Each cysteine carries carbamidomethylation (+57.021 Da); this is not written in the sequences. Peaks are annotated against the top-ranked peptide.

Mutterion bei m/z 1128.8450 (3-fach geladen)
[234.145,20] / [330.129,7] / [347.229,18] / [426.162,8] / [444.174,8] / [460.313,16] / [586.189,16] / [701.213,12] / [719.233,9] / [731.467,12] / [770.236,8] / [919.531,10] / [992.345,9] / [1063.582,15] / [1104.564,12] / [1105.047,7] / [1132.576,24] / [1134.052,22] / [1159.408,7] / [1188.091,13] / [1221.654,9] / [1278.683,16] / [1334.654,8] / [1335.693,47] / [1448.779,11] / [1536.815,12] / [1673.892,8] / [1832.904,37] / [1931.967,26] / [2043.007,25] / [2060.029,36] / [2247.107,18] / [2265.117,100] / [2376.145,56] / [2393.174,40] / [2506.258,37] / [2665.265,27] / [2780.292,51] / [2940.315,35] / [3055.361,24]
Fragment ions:
1335.693	y15
1832.904	y19
2060.029	y21
1931.967	y20
2043.007	y21-NH3
234.145	y2
2247.107	y23-NH3
347.229	y3
586.189	b5-H2O
460.313	y4
1278.683	y14
1063.582	y11
731.467	y7
1448.779	y16
919.531	y9
1221.654	y13
719.233	b6
992.345	b8
426.162	b4-H2O
444.174	b4
1159.408	b10-H2O
330.129	b3
Best hit: EAENCDCLQGFQVCHSLGGGTGSGMGTLLISK with an M+1 precursor, very likely
Elemental formula: C138H223N41O50S4 | Calculated monoisotopic mass: 3382.5050 Da | Backbone bonds with an ion: 17 of 31 | Order not shown by the fragments: E1-E3, C5-D6, C7-L8, Q9-F11, C14-S16, G20-T21, G22-S23, G24-M25, G26-L28, S31-K32

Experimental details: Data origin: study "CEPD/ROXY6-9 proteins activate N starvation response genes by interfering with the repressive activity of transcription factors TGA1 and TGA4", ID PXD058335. organism=Arabidopsis thaliana. Recorded for this sample: strain: Col-0; material: root; treatment: biotin 150 µM, 1 h; extract: streptavidin pull-down of biotinylated proteins. Enzyme used for proteolysis: trypsin. Spectra were acquired on Q Exactive HF. Note that fragments of known charge are reported as if singly charged.